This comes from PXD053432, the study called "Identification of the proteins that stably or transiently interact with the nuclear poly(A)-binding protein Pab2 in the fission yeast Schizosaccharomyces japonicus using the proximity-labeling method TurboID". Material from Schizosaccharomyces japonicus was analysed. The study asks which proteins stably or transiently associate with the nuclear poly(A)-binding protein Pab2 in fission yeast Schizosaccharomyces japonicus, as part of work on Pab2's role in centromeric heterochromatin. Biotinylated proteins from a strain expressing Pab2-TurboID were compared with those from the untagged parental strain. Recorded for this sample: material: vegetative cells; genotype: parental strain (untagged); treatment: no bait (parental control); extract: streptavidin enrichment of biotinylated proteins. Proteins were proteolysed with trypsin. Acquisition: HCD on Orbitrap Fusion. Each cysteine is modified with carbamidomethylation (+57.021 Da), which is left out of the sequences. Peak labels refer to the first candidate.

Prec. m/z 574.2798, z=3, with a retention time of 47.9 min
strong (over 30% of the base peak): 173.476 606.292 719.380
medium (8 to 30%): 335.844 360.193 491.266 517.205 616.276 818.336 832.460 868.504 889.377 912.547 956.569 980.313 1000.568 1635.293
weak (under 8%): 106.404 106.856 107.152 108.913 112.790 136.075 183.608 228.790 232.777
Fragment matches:
mz,ion
360.193,y6++
491.266,y4
517.205,b4
606.292,y5
616.276,b5
719.380,y6
818.336,b7
832.460,y7
889.377,b8
Candidate sequences:
#1 ICDQVSDAILDACLK 0.99
Modifications: only the fixed ones; Elemental formula: C71H121N19O26S2; Error: +0.2 ppm; Share of listed intensity explained: 54%; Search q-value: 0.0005; Protein match: S-adenosylmethionine synthase (sam1, B6K4U6); Position in protein: 22-36; Order not shown by the fragments: I1-Q4, S6-D7, A12-K15